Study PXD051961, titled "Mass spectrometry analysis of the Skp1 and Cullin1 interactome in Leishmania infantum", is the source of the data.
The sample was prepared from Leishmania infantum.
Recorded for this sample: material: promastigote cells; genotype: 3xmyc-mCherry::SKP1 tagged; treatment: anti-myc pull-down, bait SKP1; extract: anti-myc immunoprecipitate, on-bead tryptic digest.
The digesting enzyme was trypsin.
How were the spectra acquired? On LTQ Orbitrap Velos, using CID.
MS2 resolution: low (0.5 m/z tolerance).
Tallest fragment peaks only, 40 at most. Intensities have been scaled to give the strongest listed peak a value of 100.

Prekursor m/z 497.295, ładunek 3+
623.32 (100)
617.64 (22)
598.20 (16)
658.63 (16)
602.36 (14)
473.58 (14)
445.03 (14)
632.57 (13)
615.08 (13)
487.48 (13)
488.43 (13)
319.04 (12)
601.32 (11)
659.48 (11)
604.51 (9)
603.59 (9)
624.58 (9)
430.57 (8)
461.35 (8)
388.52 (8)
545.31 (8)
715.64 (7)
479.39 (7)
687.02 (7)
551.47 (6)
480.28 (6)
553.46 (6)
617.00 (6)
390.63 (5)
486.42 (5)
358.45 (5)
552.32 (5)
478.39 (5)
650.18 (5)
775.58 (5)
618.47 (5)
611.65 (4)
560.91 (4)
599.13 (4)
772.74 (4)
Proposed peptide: LIVHLAQLGC[+57.0215]LPR
Estimated probability: 95%
PTMs: carbamidomethylation on C10
Theoretical neutral mass: 1488.8599 Da
Intensity explained: 23%
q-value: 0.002
Order taken from the database: V3-Q7, L11-P12
Annotation:
658.63: b12^2
602.36: y5
473.58: b9^2
445.03: b8^2
632.57: y11^2
388.52: b7^2
545.31: y4
553.46: b10^2
358.45: y6^2
775.58: b7